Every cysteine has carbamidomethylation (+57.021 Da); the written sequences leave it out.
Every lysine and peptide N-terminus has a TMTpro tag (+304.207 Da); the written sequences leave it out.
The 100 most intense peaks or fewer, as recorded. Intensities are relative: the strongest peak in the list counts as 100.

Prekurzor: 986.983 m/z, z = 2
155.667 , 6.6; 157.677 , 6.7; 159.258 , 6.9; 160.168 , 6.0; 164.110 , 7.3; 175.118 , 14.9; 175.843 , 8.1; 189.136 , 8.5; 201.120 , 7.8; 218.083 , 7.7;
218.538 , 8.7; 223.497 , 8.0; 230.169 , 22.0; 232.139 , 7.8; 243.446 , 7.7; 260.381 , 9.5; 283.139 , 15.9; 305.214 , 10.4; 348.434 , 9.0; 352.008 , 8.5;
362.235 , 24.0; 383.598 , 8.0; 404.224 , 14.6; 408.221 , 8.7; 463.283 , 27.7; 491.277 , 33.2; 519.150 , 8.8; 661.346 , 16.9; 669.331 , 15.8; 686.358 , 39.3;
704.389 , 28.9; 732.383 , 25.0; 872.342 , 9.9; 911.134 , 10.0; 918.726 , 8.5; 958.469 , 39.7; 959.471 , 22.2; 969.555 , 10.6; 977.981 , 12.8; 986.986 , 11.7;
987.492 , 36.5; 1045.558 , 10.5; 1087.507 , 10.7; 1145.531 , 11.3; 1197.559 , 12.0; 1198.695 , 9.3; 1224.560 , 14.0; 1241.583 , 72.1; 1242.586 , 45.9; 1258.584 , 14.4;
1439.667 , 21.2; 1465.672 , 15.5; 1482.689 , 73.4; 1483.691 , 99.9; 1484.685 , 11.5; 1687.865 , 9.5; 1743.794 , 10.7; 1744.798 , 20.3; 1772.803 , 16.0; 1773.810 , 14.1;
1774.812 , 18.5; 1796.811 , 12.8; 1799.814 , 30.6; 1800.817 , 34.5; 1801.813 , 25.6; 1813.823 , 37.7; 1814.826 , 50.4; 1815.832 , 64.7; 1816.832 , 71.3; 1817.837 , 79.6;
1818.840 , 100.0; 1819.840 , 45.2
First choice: GEP(ox)GAPGENGTPGQTGAR
ID confidence: 75%
Measured neutral mass: 1971.951 Da
Fragment assignments: 175.118 y1, 283.139 int. PGQ, 305.214 intact tag, 362.235 b1, 404.224 y4, 463.283 a2, 491.277 b2, 661.346 b4, 669.331 y7-17, 686.358 y7, 704.389 a5, 732.383 b5, 958.469 y10, 959.471 y10 13C, 977.981 precursor-18^2, 986.986 precursor^2, 1087.507 y11, 1224.560 y13-17, 1241.583 y13, 1242.586 y13 13C, 1465.672 y16-17, 1482.689 y16, 1483.691 y16 13C, 1484.685 y16 13C2

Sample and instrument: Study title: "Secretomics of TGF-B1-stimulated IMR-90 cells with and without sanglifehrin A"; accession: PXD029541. organism=Homo sapiens. Conditioned medium (secretome) of IMR-90 fibroblasts; trypsin digestion, TMT labelling, pooling and fractionation; LC-MS/MS on an Orbitrap Fusion Lumos. The enzyme used for digestion was trypsin.